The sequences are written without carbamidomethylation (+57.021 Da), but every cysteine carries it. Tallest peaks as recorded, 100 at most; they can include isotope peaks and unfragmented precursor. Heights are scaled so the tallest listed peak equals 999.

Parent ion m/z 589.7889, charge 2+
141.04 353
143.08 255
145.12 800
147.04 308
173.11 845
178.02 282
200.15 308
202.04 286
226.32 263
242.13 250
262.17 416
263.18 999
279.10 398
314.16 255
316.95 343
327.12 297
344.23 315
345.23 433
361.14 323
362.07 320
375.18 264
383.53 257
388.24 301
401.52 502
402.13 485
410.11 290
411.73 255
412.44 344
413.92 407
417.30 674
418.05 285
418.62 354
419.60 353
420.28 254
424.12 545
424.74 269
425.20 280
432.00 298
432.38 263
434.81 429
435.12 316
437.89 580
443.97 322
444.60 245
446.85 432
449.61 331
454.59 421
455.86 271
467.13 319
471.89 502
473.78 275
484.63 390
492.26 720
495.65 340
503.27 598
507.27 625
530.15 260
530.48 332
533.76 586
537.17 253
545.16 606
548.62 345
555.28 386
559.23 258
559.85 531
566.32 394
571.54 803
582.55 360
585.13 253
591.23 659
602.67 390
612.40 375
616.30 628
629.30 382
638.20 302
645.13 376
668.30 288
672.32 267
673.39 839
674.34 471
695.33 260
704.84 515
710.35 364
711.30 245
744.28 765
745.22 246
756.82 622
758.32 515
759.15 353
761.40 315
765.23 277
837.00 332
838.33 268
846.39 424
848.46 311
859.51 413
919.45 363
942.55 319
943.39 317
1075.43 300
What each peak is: 173.11: b2 | 673.39: y7 | 145.12: a2 | 744.28: y8 | 616.30: y6 | 503.27: y5 | 674.34: y7+i | 262.17: y2 | 859.51: y9 | 361.14: y3 | 435.12: b4 | 147.04: y1 | 432.38: y4 | 745.22: y8+i
Best match: TAM(ox)DAGIAAVDK
Assignment confidence: 0.99
Modifications: oxidation on M3
Elemental formula: C48H83N13O19S
Matched intensity: 18%
Backbone bonds with an ion: 10 of 11
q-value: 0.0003
From protein: Carboxysome shell protein CcmK (ccmK, Q10WQ2)

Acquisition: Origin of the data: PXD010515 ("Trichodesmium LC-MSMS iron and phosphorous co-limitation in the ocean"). The sample was obtained from Trichodesmium erythraeum IMS101. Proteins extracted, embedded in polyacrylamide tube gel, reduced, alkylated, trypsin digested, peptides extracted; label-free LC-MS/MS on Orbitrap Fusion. Sample details: strain: IMS101. The peptides come from proteins digested with trypsin. Measurements were performed with Orbitrap Fusion as the instrument. Fragments were measured at unit resolution, so match them within 0.5 m/z.